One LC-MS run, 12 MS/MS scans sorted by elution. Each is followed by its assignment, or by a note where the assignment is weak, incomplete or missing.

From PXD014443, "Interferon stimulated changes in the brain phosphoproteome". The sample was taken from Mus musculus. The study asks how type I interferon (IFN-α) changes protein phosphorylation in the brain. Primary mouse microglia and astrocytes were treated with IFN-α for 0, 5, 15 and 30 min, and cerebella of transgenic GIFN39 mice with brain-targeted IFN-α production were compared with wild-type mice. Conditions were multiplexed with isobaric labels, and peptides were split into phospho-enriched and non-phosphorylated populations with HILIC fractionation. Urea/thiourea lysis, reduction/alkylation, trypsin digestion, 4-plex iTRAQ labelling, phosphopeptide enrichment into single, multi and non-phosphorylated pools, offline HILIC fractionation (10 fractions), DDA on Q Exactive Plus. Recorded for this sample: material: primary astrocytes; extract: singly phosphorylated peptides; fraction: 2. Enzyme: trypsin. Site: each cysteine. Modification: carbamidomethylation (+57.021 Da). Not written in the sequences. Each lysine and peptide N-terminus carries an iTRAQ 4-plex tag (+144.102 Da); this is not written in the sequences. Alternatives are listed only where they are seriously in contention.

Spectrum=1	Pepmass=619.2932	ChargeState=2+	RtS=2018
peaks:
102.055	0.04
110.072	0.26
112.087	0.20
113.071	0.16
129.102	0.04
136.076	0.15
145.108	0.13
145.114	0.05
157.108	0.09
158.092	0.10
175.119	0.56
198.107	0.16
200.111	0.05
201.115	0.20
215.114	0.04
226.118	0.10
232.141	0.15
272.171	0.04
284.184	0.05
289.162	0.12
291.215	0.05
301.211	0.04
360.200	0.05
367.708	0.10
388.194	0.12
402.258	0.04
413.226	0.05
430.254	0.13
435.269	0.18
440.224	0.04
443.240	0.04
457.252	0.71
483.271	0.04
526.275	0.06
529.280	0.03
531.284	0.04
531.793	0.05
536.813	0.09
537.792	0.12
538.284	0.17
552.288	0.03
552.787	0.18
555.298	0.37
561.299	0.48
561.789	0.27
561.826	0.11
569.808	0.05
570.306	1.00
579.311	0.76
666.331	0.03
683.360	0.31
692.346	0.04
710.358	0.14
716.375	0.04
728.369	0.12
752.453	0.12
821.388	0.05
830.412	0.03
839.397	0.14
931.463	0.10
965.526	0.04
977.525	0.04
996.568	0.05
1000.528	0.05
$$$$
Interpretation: REPSS(+79.97)PQGR, 0.98
Formula: C44[13C]3H81N17[15N]O19P | Share of listed intensity explained: 43% | Bonds covered: 6 of 8 | Protein: MAP kinase-activating death domain protein (Madd, Q80U28) | Location: 925-933 | Order not fixed by the main ion series: P3-S5
Assignments: 102.055 -> immonium E, 112.087 -> immonium R-NH3, 145.108 -> intact tag, 157.108 -> y1-H2O, 158.092 -> y1-NH3, 175.119 -> y1, 215.114 -> y2-NH3, 232.141 -> y2, 301.211 -> b1, 360.200 -> y3, 402.258 -> a2, 413.226 -> b2-NH3, 430.254 -> b2, 440.224 -> y4-NH3, 457.252 -> y4, 526.275 -> y5-H3PO4, 570.306 -> parent-H3PO4^2, 683.360 -> b5-H3PO4, 710.358 -> y7-H3PO4, 839.397 -> y8-H3PO4

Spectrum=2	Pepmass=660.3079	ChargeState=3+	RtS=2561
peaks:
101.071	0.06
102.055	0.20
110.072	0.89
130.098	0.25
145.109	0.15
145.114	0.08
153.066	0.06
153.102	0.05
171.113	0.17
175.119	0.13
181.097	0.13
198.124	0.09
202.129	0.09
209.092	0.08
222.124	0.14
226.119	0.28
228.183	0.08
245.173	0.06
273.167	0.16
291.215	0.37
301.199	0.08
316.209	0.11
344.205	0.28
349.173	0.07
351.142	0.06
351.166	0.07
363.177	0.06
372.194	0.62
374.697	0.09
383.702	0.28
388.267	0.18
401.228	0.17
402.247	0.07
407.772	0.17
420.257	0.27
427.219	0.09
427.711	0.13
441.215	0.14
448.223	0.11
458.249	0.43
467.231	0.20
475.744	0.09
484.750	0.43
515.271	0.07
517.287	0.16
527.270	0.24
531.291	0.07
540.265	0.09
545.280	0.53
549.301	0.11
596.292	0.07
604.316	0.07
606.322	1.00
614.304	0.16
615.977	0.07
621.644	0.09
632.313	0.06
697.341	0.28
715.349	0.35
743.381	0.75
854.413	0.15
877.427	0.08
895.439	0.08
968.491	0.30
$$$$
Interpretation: GAAGGSST(+79.97)PTPQHGEEK, 0.65 / GAAGGSSTPT(+79.97)PQHGEEK, 0.35
These differ only in where the modification sits.
Protein: Leucine zipper putative tumor suppressor 3 (Lzts3, A2AHG0) | Location: 668-684
Assignments (best match): 101.071 -> immonium Q, 102.055 -> immonium E, 110.072 -> immonium H, 145.109 -> intact tag, 198.124 -> internal PQ-CO, 202.129 -> b1, 226.119 -> internal PQ, 245.173 -> a2, 273.167 -> b2, 291.215 -> y1, 316.209 -> a3, 344.205 -> b3, 363.177 -> internal PQH, 372.194 -> y5^2, 401.228 -> b4, 402.247 -> y2-H2O, 420.257 -> y2, 427.219 -> y6-H2O^2, 427.711 -> y6-NH3^2, 458.249 -> b5, 475.744 -> y7-H2O^2, 484.750 -> y7^2, 517.287 -> a6, 527.270 -> b6-H2O, 531.291 -> y3-H2O, 545.280 -> b6, 549.301 -> y3, 604.316 -> a7, 606.322 -> y4, 614.304 -> b7-H2O, 632.313 -> b7, 715.349 -> b8-H3PO4, 743.381 -> y5, 854.413 -> y6-NH3, 968.491 -> y7

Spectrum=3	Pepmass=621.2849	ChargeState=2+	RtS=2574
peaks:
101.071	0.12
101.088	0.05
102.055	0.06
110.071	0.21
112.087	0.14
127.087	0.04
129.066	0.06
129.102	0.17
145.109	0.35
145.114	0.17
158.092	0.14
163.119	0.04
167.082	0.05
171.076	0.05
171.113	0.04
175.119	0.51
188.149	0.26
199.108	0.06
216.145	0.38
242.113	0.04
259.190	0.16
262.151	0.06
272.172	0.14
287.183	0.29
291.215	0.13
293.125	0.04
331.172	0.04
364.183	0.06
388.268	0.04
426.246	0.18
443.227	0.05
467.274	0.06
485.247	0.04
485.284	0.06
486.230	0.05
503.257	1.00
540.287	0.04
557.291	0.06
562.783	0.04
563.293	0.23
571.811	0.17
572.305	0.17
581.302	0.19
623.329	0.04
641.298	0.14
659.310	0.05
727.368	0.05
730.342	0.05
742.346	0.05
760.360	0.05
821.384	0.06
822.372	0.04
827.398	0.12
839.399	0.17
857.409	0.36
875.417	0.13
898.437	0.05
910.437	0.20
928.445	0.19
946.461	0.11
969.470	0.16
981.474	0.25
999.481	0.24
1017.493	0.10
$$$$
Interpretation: AAPTSS(+79.97)PGSSR, 0.90 / AAPTS(+79.97)SPGSSR, 0.10
These differ only in where the modification sits.
Formula: C44[13C]3H81N15[15N]O21P | Share of listed intensity explained: 51% | Bonds covered: 6 of 10 | Protein: DNA mismatch repair protein Mlh1 (Mlh1, Q9JK91) | Location: 464-474 | Order not fixed by the main ion series: P3-T4, S5-S6, P7-S9
Assignments (best match): 112.087 -> immonium R-NH3, 145.109 -> intact tag, 158.092 -> y1-NH3, 171.113 -> internal PT-CO, 175.119 -> y1, 188.149 -> a1, 199.108 -> internal PT, 216.145 -> b1, 242.113 -> internal PGS, 259.190 -> a2, 262.151 -> y2, 287.183 -> b2, 331.172 -> y3-H2O, 467.274 -> b4-H2O, 485.247 -> y5-H2O, 485.284 -> b4, 486.230 -> y5-NH3, 503.257 -> y5, 659.310 -> y7-H3PO4, 760.360 -> y8-H3PO4, 857.409 -> y9-H3PO4, 928.445 -> y10-H3PO4, 969.470 -> b10-H3PO4

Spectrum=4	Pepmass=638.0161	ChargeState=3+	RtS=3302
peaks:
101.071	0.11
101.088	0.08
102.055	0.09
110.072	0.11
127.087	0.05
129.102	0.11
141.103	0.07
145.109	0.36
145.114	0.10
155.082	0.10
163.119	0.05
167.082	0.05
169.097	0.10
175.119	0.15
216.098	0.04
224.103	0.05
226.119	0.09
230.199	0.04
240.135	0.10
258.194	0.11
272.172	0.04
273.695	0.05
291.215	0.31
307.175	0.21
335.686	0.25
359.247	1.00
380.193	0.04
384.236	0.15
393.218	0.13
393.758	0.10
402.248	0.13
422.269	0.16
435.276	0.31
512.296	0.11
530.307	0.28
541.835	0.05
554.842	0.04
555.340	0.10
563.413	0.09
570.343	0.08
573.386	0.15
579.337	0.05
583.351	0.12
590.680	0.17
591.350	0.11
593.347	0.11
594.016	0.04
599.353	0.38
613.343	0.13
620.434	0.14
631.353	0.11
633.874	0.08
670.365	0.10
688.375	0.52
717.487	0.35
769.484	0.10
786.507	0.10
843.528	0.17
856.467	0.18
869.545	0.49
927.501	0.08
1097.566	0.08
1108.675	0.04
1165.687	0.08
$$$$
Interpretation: LGSQTGPAATS(+79.97)PGKK, 0.99
Formula: C71[13C]9H139N21[15N]3O27P | Share of listed intensity explained: 55% | Bonds covered: 11 of 14 | Protein: Rho GTPase-activating protein 22 (Arhgap22, Q8BL80) | Location: 414-428 | Order not fixed by the main ion series: G2-S3, P7-A8, T10-S11
Assignments: 101.071 -> immonium Q, 127.087 -> internal GP-CO, 141.103 -> internal PA-CO, 145.109 -> intact tag, 155.082 -> internal GP, 169.097 -> internal PA, 216.098 -> internal SQ, 226.119 -> internal GPA, 230.199 -> a1, 240.135 -> internal PAA, 258.194 -> b1, 273.695 -> y2-NH3^2, 291.215 -> y1, 359.247 -> y4^2, 384.236 -> b3-H2O, 393.758 -> y5-H3PO4^2, 402.248 -> b3, 512.296 -> b4-H2O, 530.307 -> b4, 563.413 -> y2, 613.343 -> b5-H2O, 620.434 -> y3, 631.353 -> b5, 670.365 -> b6-H2O, 688.375 -> b6, 717.487 -> y4, 786.507 -> y5-H3PO4, 856.467 -> b8, 927.501 -> b9, 1097.566 -> b11-H3PO4

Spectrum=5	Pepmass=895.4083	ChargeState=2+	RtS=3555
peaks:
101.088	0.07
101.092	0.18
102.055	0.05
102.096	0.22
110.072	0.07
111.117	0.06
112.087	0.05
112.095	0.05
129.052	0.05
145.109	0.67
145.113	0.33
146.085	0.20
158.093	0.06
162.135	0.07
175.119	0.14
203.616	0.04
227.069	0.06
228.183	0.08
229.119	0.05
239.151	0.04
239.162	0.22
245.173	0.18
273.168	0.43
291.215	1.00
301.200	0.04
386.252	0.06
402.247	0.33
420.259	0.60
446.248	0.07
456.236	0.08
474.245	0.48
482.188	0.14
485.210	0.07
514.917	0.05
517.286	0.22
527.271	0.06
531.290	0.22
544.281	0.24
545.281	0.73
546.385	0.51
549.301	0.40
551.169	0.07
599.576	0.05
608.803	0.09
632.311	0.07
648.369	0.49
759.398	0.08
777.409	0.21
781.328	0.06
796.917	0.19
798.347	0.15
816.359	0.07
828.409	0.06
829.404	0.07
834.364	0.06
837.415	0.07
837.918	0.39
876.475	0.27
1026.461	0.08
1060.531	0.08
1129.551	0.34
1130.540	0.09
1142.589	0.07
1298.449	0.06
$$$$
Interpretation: QSNASS(+79.97)DVEVEEK, 0.98
Formula: C64[13C]6H117N18[15N]2O32P | Share of listed intensity explained: 58% | Bonds covered: 10 of 12 | Protein: PC4 and SFRS1-interacting protein (Psip1, Q99JF8) | Location: 101-113 | Order not fixed by the main ion series: S2-N3, S6-D7
Assignments: 102.055 -> immonium E, 145.109 -> intact tag, 229.119 -> internal VE, 245.173 -> a1, 273.168 -> b1, 291.215 -> y1, 402.247 -> y2-H2O, 420.259 -> y2, 446.248 -> a3, 456.236 -> b3-H2O, 474.245 -> b3, 517.286 -> a4, 527.271 -> b4-H2O, 531.290 -> y3-H2O, 545.281 -> b4, 549.301 -> y3, 632.311 -> b5, 648.369 -> y4, 759.398 -> y5-H2O, 777.409 -> y5, 816.359 -> b7-H3PO4, 876.475 -> y6, 1060.531 -> y8-H3PO4

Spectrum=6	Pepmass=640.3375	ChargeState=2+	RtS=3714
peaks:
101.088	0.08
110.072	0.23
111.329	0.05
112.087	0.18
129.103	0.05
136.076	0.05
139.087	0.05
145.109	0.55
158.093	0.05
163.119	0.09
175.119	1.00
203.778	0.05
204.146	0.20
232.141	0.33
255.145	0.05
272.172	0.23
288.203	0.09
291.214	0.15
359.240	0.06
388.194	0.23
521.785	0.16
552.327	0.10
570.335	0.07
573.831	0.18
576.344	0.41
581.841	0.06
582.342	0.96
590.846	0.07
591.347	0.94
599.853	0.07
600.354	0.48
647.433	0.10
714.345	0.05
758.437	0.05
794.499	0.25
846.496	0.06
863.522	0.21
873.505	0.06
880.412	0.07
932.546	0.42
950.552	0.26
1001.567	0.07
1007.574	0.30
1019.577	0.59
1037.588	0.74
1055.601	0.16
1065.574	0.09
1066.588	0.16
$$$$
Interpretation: SSS(+79.97)FSKLR, 0.90 / SS(+79.97)SFSKLR, 0.05
These differ only in where the modification sits.
Formula: C47[13C]6H91N14[15N]2O18P | Share of listed intensity explained: 43% | Bonds covered: 5 of 7 | Protein: Kinesin light chain 3 (Klc3, Q91W40) | Location: 430-437 | Order not fixed by the main ion series: S2-S3, S5-K6
Assignments (best match): 112.087 -> immonium R-NH3, 145.109 -> intact tag, 158.093 -> y1-NH3, 175.119 -> y1, 204.146 -> a1, 232.141 -> b1, 288.203 -> y2, 388.194 -> b3-H3PO4, 591.347 -> parent-H3PO4^2, 647.433 -> y4, 794.499 -> y5, 863.522 -> y6-H3PO4, 950.552 -> y7-H3PO4, 1007.574 -> b7-H3PO4

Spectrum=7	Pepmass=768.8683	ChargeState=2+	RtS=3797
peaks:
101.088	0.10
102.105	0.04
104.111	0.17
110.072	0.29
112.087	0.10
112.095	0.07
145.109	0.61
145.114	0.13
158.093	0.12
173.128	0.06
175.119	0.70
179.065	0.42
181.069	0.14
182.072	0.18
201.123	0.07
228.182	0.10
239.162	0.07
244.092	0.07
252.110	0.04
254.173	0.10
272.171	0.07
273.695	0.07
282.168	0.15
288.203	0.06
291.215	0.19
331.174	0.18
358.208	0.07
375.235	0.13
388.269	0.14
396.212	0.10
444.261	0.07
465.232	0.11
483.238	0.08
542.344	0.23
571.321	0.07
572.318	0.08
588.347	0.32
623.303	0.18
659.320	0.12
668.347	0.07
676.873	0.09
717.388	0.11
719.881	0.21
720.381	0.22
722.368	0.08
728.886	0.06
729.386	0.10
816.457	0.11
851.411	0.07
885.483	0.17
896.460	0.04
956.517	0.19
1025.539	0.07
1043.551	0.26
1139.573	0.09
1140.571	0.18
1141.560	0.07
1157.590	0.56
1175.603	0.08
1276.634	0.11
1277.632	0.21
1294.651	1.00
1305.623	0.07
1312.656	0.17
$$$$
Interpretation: HNSAS(+79.97)VENVSLR, 0.98
Formula: C57[13C]3H102N20[15N]O24P | Share of listed intensity explained: 51% | Bonds covered: 8 of 11 | Protein: Insulin receptor substrate 2 (Irs2, P81122) | Location: 1161-1172 | Order not fixed by the main ion series: S3-S5, N8-V9
Assignments: 110.072 -> immonium H, 112.087 -> immonium R-NH3, 145.109 -> intact tag, 158.093 -> y1-NH3, 173.128 -> internal SL-CO, 175.119 -> y1, 201.123 -> internal SL, 244.092 -> internal EN, 254.173 -> a1, 282.168 -> b1, 288.203 -> y2, 358.208 -> y3-NH3, 375.235 -> y3, 396.212 -> b2, 465.232 -> b3-H2O, 571.321 -> y5-NH3, 588.347 -> y5, 623.303 -> b5-H3PO4, 717.388 -> y6, 719.881 -> parent-H3PO4^2, 720.381 -> parent-H3PO4^2 iso1, 722.368 -> b6-H3PO4, 816.457 -> y7, 851.411 -> b7-H3PO4, 885.483 -> y8-H3PO4, 956.517 -> y9-H3PO4, 1043.551 -> y10-H3PO4, 1157.590 -> y11-H3PO4

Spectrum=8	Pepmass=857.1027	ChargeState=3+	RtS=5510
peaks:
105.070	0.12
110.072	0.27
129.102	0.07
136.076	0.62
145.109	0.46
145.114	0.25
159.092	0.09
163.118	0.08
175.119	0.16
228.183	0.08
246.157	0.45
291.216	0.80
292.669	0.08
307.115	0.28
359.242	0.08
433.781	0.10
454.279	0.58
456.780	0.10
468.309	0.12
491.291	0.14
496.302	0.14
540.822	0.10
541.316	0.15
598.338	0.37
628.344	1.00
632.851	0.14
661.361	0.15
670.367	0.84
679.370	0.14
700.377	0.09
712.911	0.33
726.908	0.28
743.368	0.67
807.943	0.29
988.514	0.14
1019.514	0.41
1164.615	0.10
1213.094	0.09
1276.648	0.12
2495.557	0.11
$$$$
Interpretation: TIHGSKS(+79.97)VDSGIYLDSSYK, 0.90 / TIHGS(+79.97)KSVDSGIYLDSSYK, 0.05
These differ only in where the modification sits.
Formula: C102[13C]9H178N26[15N]3O38P | Share of listed intensity explained: 74% | Bonds covered: 11 of 18 | Protein: Caspase-3 (Casp3, P70677) | Location: 20-38 | Order not fixed by the main ion series: G4-K6, S7-D9, S10-I12, Y13-L14
Assignments (best match): 110.072 -> immonium H, 136.076 -> immonium Y, 145.109 -> intact tag, 246.157 -> b1, 291.216 -> y1, 359.242 -> b2, 454.279 -> y2, 456.780 -> b6^2, 468.309 -> a3, 491.291 -> b7-H3PO4^2, 496.302 -> b3, 540.822 -> b8-H3PO4^2, 541.316 -> y3, 598.338 -> b9-H3PO4^2, 628.344 -> y4, 670.367 -> b11-H3PO4^2, 726.908 -> b12-H3PO4^2, 743.368 -> y5, 988.514 -> y16-H3PO4^2, 1019.514 -> y7, 1276.648 -> y10

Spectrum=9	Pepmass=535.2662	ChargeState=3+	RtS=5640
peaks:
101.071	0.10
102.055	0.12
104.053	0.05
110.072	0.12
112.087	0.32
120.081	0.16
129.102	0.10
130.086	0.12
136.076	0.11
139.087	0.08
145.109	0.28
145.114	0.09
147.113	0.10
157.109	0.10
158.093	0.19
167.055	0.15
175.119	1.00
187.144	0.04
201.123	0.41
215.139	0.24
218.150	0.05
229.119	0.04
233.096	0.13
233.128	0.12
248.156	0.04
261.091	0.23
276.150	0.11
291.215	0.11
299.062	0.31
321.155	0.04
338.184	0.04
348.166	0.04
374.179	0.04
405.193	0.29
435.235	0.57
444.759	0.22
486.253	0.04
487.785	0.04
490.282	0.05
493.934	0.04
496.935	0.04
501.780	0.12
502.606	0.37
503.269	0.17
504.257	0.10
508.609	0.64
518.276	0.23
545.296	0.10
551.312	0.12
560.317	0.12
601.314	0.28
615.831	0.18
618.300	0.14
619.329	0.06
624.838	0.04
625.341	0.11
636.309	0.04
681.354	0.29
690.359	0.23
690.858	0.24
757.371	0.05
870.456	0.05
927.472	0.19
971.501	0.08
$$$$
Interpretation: MEITIRNS(+79.97)PYR, 0.99
Formula: C63[13C]3H111N19[15N]O22PS | Share of listed intensity explained: 52% | Bonds covered: 9 of 10 | Protein: Cyclin-dependent kinase 11B (Cdk11b, P24788) | Location: 58-68 | Order not fixed by the main ion series: I5-R6
Assignments: 102.055 -> immonium E, 104.053 -> immonium M, 112.087 -> immonium R-NH3, 136.076 -> immonium Y, 145.109 -> intact tag, 157.109 -> y1-H2O, 158.093 -> y1-NH3, 175.119 -> y1, 187.144 -> internal IT-CO, 215.139 -> internal IT, 248.156 -> a1, 276.150 -> b1, 321.155 -> y2-NH3, 338.184 -> y2, 405.193 -> b2, 435.235 -> y3, 444.759 -> b6^2, 490.282 -> a3, 501.780 -> b7^2, 502.606 -> parent-H3PO4^3, 504.257 -> y4-H3PO4, 518.276 -> b3, 551.312 -> y9-H3PO4^2, 601.314 -> b4-H2O, 615.831 -> y10-H3PO4^2, 618.300 -> y5-H3PO4, 619.329 -> b4

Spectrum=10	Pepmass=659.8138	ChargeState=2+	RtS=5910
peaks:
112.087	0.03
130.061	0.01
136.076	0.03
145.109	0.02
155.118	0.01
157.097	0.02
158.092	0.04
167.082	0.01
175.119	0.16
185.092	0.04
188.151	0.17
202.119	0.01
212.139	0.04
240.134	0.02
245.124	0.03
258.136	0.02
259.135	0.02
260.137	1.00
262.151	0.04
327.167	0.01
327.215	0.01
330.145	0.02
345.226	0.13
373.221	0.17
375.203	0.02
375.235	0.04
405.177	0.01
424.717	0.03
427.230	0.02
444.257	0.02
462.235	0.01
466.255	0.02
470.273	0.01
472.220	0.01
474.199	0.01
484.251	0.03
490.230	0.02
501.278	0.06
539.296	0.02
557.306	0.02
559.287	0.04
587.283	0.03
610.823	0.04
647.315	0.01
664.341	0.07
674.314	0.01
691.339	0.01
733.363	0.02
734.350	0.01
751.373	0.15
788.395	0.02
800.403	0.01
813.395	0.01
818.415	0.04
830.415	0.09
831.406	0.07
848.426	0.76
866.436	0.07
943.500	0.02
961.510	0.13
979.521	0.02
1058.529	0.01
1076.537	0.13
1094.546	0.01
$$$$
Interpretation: DIPSYGS(+79.97)LSR, 0.99
Formula: C51[13C]3H88N14[15N]O21P | Share of listed intensity explained: 73% | Bonds covered: 7 of 9 | Protein: Splicing regulator ARVCF (Arvcf, P98203) | Location: 199-208 | Order not fixed by the main ion series: Y5-S7
Assignments: 112.087 -> immonium R-NH3, 136.076 -> immonium Y, 145.109 -> intact tag, 157.097 -> internal PS-CO, 158.092 -> y1-NH3, 167.082 -> internal PS-H2O, 175.119 -> y1, 185.092 -> internal PS, 245.124 -> y2-NH3, 260.137 -> b1, 262.151 -> y2, 345.226 -> a2, 373.221 -> b2, 375.235 -> y3, 405.177 -> internal PSYG, 424.717 -> y8-H3PO4^2, 444.257 -> y4-H3PO4, 470.273 -> b3, 501.278 -> y5-H3PO4, 539.296 -> b4-H2O, 557.306 -> b4, 610.823 -> parent-H3PO4^2, 664.341 -> y6-H3PO4, 751.373 -> y7-H3PO4, 848.426 -> y8-H3PO4, 961.510 -> y9-H3PO4

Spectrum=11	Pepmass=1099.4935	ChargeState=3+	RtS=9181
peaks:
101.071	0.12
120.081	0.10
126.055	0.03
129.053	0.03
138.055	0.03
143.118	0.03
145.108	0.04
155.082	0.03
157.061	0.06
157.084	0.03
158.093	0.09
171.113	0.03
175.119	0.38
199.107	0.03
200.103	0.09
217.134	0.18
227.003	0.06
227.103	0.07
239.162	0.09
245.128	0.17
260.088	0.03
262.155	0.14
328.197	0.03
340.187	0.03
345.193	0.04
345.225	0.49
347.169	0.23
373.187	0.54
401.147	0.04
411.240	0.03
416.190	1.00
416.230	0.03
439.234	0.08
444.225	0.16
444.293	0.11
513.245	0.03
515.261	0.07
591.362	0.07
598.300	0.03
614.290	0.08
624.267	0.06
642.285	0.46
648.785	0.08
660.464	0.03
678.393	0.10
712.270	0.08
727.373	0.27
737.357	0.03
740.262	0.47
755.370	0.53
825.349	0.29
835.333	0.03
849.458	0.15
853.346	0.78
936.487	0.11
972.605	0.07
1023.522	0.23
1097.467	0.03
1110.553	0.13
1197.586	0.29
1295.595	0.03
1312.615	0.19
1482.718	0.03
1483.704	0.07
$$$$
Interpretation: SDS(+79.97)PEIPFQAATGSSDGLDSSSSGNSFVGLR, 0.99
Formula: C132[13C]3H211N37[15N]O56P | Share of listed intensity explained: 85% | Bonds covered: 16 of 30 | Order not fixed by the main ion series: S1-D2, S3-E5, P7-F8, Q9-D16, G17-L18, G24-N25, G29-L30
Assignments: 101.071 -> immonium Q, 120.081 -> immonium F, 143.118 -> internal GL-CO, 145.108 -> intact tag, 158.093 -> y1-NH3, 171.113 -> internal GL, 175.119 -> y1, 199.107 -> internal PE-CO, 200.103 -> internal QA, 217.134 -> internal PF-CO, 227.103 -> internal PE, 245.128 -> internal PF, 260.088 -> internal SDG, 328.197 -> y3-NH3, 340.187 -> internal PEI, 345.225 -> y3, 347.169 -> b2, 373.187 -> internal PFQ, 416.190 -> b3-H3PO4, 416.230 -> y8-H2O^2, 444.225 -> internal PFQA, 444.293 -> y4, 513.245 -> b4-H3PO4, 515.261 -> internal PFQAA, 591.362 -> y5, 642.285 -> b5-H3PO4, 678.393 -> y6, 712.270 -> a5, 740.262 -> b5, 755.370 -> b6-H3PO4, 825.349 -> a6, 835.333 -> b6-H2O, 849.458 -> y8, 853.346 -> b6, 936.487 -> y9, 1023.522 -> y10, 1097.467 -> b8, 1110.553 -> y11, 1197.586 -> y12, 1295.595 -> y13-NH3, 1312.615 -> y13, 1482.718 -> y15

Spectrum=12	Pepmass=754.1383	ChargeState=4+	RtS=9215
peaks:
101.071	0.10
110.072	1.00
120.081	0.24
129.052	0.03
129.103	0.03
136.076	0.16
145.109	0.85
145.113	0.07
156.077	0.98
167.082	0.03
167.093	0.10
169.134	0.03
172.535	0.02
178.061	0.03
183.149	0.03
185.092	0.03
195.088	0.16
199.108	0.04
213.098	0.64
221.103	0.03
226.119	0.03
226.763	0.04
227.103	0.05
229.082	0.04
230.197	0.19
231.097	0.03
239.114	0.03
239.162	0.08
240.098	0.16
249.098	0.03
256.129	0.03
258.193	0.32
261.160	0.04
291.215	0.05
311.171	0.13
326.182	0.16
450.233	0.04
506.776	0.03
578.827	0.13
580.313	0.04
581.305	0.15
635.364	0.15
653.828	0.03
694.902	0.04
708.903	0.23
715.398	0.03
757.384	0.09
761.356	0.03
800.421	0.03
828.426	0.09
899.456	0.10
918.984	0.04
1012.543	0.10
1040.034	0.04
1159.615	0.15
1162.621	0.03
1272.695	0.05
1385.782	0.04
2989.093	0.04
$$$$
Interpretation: IPEEEKAALFLLQHTEQS(+79.97)PSALGH, 0.80 / IPEEEKAALFLLQHT(+79.97)EQSPSALGH, 0.10
These differ only in where the modification sits.
Protein: Interferon regulatory factor 9 (Irf9, Q61179) | Location: 376-399
Assignments (best match): 101.071 -> immonium Q, 110.072 -> immonium H, 120.081 -> immonium F, 145.109 -> intact tag, 156.077 -> y1, 167.082 -> internal PS-H2O, 185.092 -> internal PS, 195.088 -> y2-H2O, 199.108 -> internal PE-CO, 213.098 -> y2, 221.103 -> internal HT-H2O, 227.103 -> internal PE, 230.197 -> a1, 231.097 -> internal TE, 239.114 -> internal HT, 256.129 -> internal PSA, 258.193 -> b1, 261.160 -> internal LF, 326.182 -> y3, 578.827 -> b8^2, 581.305 -> y6, 635.364 -> b9^2, 708.903 -> b10^2, 757.384 -> internal PEEEK, 828.426 -> internal PEEEKA